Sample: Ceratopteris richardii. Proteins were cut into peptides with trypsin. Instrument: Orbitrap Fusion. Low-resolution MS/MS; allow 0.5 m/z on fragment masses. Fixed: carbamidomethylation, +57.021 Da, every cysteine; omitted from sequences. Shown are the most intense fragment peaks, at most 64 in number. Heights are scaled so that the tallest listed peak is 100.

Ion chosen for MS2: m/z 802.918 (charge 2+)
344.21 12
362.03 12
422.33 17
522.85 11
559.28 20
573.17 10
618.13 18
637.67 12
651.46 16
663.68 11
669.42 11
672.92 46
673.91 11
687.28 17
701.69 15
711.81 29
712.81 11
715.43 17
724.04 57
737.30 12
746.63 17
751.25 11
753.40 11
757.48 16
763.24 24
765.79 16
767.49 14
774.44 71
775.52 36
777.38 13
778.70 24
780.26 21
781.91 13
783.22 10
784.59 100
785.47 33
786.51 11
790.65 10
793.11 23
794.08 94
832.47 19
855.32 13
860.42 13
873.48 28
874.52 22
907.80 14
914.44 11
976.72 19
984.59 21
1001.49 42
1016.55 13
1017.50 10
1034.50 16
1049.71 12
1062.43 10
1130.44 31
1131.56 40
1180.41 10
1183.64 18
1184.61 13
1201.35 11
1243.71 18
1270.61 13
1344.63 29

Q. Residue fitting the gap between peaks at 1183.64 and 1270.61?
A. gap=86.97; residue=serine (S); residue mass=87.03

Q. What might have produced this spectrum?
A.
- IFTLEQVSQHSTSK [99%]

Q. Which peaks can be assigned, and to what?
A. 422.33 y4; 559.28 y5; 687.28 y6; 774.44 y7; 873.48 y8; 1001.49 y9; 1130.44 y10; 1243.71 y11; 1344.63 y12; 672.92 y12++; 746.63 y13++; 1183.64 b10; 1270.61 b11; 344.21 b3-H2O; 715.43 b6-NH3; 794.08 parent-H2O++; 775.52 y7 isotope; 1184.61 b10 isotope

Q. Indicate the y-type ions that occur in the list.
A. y4, y5, y6, y7, y8, y9, y10, y11, y12 and y13.